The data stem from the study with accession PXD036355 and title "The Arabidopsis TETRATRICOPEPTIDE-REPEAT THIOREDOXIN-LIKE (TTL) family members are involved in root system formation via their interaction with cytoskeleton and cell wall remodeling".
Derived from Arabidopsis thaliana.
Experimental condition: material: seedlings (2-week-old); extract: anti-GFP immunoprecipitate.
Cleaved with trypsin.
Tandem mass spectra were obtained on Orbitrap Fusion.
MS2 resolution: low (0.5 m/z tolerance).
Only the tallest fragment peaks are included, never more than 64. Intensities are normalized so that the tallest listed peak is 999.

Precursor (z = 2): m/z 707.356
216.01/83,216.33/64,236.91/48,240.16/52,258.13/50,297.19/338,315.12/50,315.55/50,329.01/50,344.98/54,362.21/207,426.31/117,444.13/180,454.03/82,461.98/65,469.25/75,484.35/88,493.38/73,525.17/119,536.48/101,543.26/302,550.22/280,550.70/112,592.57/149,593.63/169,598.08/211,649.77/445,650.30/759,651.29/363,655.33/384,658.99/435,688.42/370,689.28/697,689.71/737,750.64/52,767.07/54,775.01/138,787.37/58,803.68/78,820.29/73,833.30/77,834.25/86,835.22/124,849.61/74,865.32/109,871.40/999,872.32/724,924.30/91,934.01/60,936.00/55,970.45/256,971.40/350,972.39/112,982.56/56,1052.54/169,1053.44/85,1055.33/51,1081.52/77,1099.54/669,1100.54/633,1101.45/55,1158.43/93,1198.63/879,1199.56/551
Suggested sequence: SKVEVYSAGMSQK
Estimated probability: 99%
PTMs: none
Calculated mass: 1412.6970 Da
Intensity explained: 38%
Bonds covered: 7 of 12
Neutral mass: 1412.697 Da
Residues the ladder does not order: S1-K2, Y6-A8, S11-K13
Interpreted peaks: b2 (216.01), y2-NH3 (258.13), b3-H2O (297.19), b3 (315.12), y3 (362.21), b4-H2O (426.31), b4 (444.13), y4 (493.38), b5-H2O (525.17), b5 (543.26), y5 (550.22), y8 (871.40), y9 (970.45), b10 (1052.54), b10 13C (1053.44), y10-H2O (1081.52), y10 (1099.54), y11 (1198.63), y11 13C (1199.56)